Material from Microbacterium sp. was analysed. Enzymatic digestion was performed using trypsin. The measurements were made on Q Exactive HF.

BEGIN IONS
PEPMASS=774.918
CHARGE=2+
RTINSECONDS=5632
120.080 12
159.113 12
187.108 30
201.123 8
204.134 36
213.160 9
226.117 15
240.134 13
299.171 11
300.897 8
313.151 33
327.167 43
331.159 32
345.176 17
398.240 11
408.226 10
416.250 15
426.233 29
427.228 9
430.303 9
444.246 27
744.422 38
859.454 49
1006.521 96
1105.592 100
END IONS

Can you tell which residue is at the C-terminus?
Lysine (K)

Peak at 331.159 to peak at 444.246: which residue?
A gap of 113.087 fits leucine or isoleucine (L/I), residue mass 113.084.

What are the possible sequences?
VSGSIVFDGQELLGK - 99%

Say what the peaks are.
120.080: immonium F
159.113: a2
187.108: b2
201.123: int SI
204.134: y2
213.160: int IV
226.117: b3-H2O
313.151: b4-H2O
331.159: b4
345.176: int SGSI
416.250: a5
426.233: b5-H2O
430.303: y4
444.246: b5
744.422: y7
859.454: y8
1006.521: y9
1105.592: y10

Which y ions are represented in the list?
y2, y4, y7, y8, y9 and y10.

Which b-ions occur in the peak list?
b2, b4 and b5.

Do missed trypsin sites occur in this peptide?
There are none.

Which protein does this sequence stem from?
ABC transporter ATP-binding protein (NMQ05_07825, A0ACD4BAC0, Microbacterium maritypicum), residues 64 to 78; number of other genes with the same peptide: 2.